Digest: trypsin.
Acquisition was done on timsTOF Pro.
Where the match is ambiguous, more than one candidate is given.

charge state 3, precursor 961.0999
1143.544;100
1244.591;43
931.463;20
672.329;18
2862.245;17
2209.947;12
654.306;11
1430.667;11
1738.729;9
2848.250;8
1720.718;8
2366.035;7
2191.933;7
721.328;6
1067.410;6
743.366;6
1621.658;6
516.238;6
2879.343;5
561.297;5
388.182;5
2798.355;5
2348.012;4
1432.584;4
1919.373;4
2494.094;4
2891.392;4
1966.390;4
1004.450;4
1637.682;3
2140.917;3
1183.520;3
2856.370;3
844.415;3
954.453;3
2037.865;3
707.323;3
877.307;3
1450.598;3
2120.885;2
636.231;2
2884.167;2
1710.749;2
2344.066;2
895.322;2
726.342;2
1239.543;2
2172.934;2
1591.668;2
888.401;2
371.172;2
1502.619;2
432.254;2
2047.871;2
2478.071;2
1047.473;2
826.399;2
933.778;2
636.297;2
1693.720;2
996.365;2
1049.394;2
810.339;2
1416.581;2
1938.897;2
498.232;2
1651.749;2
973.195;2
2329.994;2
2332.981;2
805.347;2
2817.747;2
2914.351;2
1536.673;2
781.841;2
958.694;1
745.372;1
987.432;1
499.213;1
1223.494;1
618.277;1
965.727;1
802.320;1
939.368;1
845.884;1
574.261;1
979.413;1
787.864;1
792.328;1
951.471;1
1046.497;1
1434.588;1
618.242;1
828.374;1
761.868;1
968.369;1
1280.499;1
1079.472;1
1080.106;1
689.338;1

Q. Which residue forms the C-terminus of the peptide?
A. R (arginine).

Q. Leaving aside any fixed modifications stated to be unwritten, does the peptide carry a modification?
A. Yes, the peptide carries carbamidomethylation on C10 and carbamidomethylation on C22.

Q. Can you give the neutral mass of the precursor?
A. 2880.278 Da. Working: subtract the proton mass 1.00728 from the m/z, then multiply by 3.

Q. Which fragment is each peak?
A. 432.254 (y4), 561.297 (y5), 721.328 (y6), 931.463 (y8), 1046.497 (y9), 1143.544 (y10), 1244.591 (y11), 1430.667 (y12), 787.864 (y14^2), 2037.865 (y18), 2209.947 (y20), 2366.035 (y22), 1183.520 (y22^2), 2494.094 (y23), 388.182 (b4), 516.238 (b5), 672.329 (b7), 743.366 (b8), 844.415 (b9), 1004.450 (b10), 1637.682 (b16), 1738.729 (b17), 2047.871 (b20), 707.323 (y12-NH3^2), 2120.885 (y19-H2O), 2191.933 (y20-H2O), 2348.012 (y22-H2O), 498.232 (b5-H2O), 499.213 (b5-NH3), 726.342 (b8-NH3), 826.399 (b9-H2O), 1434.588 (b15-NH3), 1720.718 (b17-H2O), 371.172 (int PLC[+57.0215])

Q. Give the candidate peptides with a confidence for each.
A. TTNAQGVATC[+57.0215]TSDGSWTPDPLC[+57.0215]EGSIR
P(correct): 0.99

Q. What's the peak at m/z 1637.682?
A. That's b16 at m/z 1637.682, in other words the first 16 residues (TTNAQGVATCTSDGSW), charge 1+.

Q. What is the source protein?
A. Coagulation factor XIII B chain isoform X1 (LOC106560552, A0ABM3CBD8, Salmo salar), residues 372 to 398.

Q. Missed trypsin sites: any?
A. No.

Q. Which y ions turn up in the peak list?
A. y4, y5, y6, y8, y9, y10, y11, y12, y14, y18, y20, y22 and y23.